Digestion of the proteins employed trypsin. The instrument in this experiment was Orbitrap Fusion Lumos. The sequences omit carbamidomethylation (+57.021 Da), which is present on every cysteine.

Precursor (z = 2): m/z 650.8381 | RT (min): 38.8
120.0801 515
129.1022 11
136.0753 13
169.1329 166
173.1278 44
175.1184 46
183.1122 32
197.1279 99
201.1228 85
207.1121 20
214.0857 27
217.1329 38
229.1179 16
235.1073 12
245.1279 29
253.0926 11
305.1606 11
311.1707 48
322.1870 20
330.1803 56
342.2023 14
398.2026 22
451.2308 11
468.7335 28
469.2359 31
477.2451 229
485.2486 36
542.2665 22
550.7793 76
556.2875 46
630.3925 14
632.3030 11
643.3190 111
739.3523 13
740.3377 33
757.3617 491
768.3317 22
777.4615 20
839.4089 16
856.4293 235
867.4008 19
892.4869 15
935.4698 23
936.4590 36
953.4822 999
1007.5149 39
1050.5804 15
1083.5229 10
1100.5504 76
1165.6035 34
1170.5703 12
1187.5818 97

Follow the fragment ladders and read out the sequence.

For precursor m/z 650.8381 and charge 2+: neutral mass 1299.662 Da.

The y-ion series, read from the C-terminus, with a start of 19.018 (water plus a proton):
y1 175.1184: +156.1006 = R
y2 322.1870: +147.0686 = F
y3 485.2486: +163.0616 = Y
y4 556.2875: +71.0389 = A
y5 643.3190: +87.0315 = S
y6 757.3617: +114.0427 = N
y7 856.4293: +99.0676 = V
y8 953.4822: +97.0529 = P
y9 1100.5504: +147.0682 = F
y10 1187.5818: +87.0314 = S
The last y ion falls 113.09 short of MH+, which corresponds to L/I

Peptide match LSFPVNSAYFR; calc. mass 1299.661 Da. Note that the steps do not separate L from I.

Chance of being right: 0.99
Assignments:
120.0801 → Imm-F
136.0753 → Imm-Y
169.1329 → int(PV-CO)
173.1278 → a2
175.1184 → y1
183.1122 → b2-H2O
197.1279 → int(PV)
201.1228 → b2
207.1121 → int(SF-CO)
217.1329 → int(FP-CO)
235.1073 → int(SF)
245.1279 → int(FP)
305.1606 → y2-NH3
311.1707 → int(PVN)
322.1870 → y2
330.1803 → b3-H2O
398.2026 → int(PVNS)
468.7335 → y8-NH3++
469.2359 → int(PVNSA)
477.2451 → y8++
485.2486 → y3
542.2665 → y9-NH3++
550.7793 → y9++
556.2875 → y4
632.3030 → int(PVNSAY)
643.3190 → y5
739.3523 → y6-H2O
740.3377 → y6-NH3
757.3617 → y6
839.4089 → y7-NH3
856.4293 → y7
935.4698 → y8-H2O
936.4590 → y8-NH3
953.4822 → y8
1083.5229 → y9-NH3
1100.5504 → y9
1187.5818 → y10